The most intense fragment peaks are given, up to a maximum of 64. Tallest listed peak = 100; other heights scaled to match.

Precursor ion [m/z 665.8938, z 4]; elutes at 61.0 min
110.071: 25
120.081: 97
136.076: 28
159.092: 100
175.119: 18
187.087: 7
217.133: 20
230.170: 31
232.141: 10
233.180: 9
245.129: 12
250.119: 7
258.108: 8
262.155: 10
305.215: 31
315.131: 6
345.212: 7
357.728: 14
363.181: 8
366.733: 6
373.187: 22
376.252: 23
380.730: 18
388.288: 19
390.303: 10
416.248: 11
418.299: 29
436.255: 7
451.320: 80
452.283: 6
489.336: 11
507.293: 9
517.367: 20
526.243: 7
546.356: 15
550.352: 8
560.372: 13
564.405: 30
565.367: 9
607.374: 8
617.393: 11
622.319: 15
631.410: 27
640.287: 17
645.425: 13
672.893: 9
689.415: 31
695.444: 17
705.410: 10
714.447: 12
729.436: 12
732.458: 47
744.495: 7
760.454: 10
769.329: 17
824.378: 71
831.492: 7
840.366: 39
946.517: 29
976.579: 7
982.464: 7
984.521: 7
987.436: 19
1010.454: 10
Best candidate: (tmtpro)-IVNTPFQVLMNSEK(tmtpro)K(tmtpro)
Certainty: 99%
Cleavages seen: 10 of 14; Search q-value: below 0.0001; Residues whose order the peaks leave open: P5-F6, Q7-V8, S12-K14
Peak labels: 120.081 immonium F, 305.215 intact tag, 373.187 internal-PFQ, 390.303 a1, 418.299 b1, 451.320 y1, 517.367 b2, 550.352 y4++, 607.374 y5++, 631.410 b3, 672.893 y6++, 714.447 b4-H2O, 729.436 y7++, 732.458 b4, 976.579 b6

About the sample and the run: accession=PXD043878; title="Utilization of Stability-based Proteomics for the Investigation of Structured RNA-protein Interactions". The biological material was derived from Homo sapiens. Sample details: strain: LNCaP; material: nuclear lysate. Protease for the digest: trypsin. Precursors were fragmented using HCD; instrument: Orbitrap Exploris 480.